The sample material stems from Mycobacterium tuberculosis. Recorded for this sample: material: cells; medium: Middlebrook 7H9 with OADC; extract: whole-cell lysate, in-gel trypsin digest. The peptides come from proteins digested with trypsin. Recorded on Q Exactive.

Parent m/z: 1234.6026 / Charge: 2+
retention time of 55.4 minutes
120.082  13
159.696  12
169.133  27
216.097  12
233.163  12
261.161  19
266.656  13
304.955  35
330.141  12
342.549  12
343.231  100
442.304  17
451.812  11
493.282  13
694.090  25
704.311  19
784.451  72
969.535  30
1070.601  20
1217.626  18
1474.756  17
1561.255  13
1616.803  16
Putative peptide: FLSQNMMAAEQFTGQPGSTVPVK (prob. 90%)
Mods: none
Formula: C108H170N28O34S2
Calculated monoisotopic mass: 2467.1876 Da
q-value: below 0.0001
Protein match: ATP synthase subunit beta (atpD, P9WPU5)
Measured neutral mass: 2467.191 Da
Peak labels:
120.082  13 "immonium F"
159.696  12 "unknown"
169.133  27 "unknown"
216.097  12 "internal SQ"
233.163  12 "a2+"
261.161  19 "b2+"
266.656  13 "unknown"
304.955  35 "unknown"
330.141  12 "internal SQN"
342.549  12 "unknown"
343.231  100 "y3+"
442.304  17 "y4+"
451.812  11 "unknown"
493.282  13 "unknown"
694.090  25 "unknown"
704.311  19 "b6-NH3+"
784.451  72 "y8+"
969.535  30 "y10+"
1070.601  20 "y11+"
1217.626  18 "unknown"
1474.756  17 "y14+"
1561.255  13 "unknown"
1616.803  16 "y16+"